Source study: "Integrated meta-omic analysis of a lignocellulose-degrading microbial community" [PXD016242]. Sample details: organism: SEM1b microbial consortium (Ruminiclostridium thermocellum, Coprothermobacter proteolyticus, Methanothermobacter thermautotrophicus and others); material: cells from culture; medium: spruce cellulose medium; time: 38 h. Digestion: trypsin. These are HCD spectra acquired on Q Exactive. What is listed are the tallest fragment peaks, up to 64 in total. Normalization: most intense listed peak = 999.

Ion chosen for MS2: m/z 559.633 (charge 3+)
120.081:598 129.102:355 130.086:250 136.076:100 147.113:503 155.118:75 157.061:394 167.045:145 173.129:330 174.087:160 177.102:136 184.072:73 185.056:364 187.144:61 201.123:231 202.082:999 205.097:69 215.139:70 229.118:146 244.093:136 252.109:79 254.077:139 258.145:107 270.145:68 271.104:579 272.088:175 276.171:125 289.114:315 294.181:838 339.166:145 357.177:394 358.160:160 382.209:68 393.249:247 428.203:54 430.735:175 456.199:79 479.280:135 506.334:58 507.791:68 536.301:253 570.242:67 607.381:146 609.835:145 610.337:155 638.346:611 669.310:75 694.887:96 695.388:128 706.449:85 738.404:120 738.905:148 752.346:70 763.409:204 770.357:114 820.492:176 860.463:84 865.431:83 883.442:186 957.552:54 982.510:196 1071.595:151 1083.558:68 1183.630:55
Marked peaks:
147.113,y1 +K
294.181,y2 +F
393.249,y3 +V
506.334,y4 +I
607.381,y5 +T
706.449,y6 +V
820.492,y7 +N
957.552,y8 +H
479.280,y8^2
507.791,y9^2 +G
1071.595,y10 +G
536.301,y10^2
609.835,y11^2 +F
638.346,y12^2 +G
694.887,y13^2 +L
738.404,y14^2 +S
202.082,b2 +SN
289.114,b3 +S
129.102,y1-H2O
130.086,y1-NH3
276.171,y2-H2O
184.072,b2-H2O
185.056,b2-NH3
271.104,b3-H2O
272.088,b3-NH3
174.087,a2
173.129,int. SL-CO
177.102,int. GF-CO
187.144,int. TI-CO
201.123,int. SL
205.097,int. GF
215.139,int. TI
252.109,int. HN
258.145,int. SLG
120.081,F immonium
610.337,y11^2 M+1
695.388,y13^2 M+1
738.905,y14^2 M+1
Putative peptide: SNSLGFGGHNVTIVFK - secure
Chemical formula: C76H117N21O22 | Explained intensity: 73% | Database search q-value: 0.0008 | Protein match: 3-oxoacyl-[acyl-carrier-protein] synthase 2 (Cthe_0932, A3DDY7) | Peptide ends: one end was not made by the enzyme